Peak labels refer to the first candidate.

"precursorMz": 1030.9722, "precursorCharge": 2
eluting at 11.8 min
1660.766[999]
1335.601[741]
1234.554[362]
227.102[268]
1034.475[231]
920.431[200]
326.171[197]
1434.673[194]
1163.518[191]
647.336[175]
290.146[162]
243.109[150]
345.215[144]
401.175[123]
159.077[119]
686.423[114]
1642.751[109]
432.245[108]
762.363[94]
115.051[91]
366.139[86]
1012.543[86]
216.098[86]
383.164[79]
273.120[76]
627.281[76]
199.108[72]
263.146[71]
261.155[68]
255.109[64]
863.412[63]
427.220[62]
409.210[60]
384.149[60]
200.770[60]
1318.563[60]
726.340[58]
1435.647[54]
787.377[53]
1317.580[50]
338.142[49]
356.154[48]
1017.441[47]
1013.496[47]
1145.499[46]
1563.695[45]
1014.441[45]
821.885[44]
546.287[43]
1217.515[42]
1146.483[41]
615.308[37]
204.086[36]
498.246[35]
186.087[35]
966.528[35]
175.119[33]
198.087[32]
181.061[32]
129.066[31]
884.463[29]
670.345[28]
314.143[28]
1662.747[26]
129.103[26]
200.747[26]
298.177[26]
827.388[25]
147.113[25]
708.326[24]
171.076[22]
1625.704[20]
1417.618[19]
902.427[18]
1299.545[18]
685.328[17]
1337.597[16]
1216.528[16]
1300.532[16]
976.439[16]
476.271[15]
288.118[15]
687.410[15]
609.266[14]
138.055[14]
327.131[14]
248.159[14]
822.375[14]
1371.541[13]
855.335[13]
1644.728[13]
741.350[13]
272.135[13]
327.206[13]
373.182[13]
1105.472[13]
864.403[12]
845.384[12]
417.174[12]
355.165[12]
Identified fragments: 147.113: y1; 248.159: y2; 345.215: y3; 432.245: y4; 546.287: y5; 647.336: y6; 762.363: y7; 863.412: y8; 920.431: y9; 1034.475: y10; 1163.518: y11; 1234.554: y12; 1335.601: y13; 1434.673: y14; 1660.766: y16; 159.077: b2; 216.098: b3; 273.120: b4; 401.175: b5; 726.340: b8; 827.388: b9; 129.103: y1-18; 327.206: y3-18; 902.427: y9-18; 1017.441: y10-17; 1145.499: y11-18; 1146.483: y11-17; 1317.580: y13-18; 1642.751: y16-18; 821.885: y16-18(2+); 822.375: y16-17(2+); 198.087: b3-18; 255.109: b4-18; 383.164: b5-18; 384.149: b5-17; 609.266: b7-18; 708.326: b8-18; 373.182: a5; 115.051: int(GG); 129.066: int(AG); 186.087: int(GQ); 199.108: int(PT); 227.102: int(PE); 243.109: int(GGQ); 326.171: int(PEV); 427.220: int(PEVT)
Match: SAGGQPEVTAENGTDTNSPTK
Confidence in the match: very high
Not ruled out: none in contention
Modified residues: none | Error: +0.2 ppm | Backbone bonds with an ion: 18 of 20 | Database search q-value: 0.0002 | Taxon: Apis mellifera | Stretches of unproven order: S1-A2, P6-E7

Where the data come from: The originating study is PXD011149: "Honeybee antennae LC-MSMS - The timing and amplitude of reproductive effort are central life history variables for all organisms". Species of origin: Apis mellifera. Enzymatic digestion was performed using trypsin. Instrument of acquisition: Q Exactive.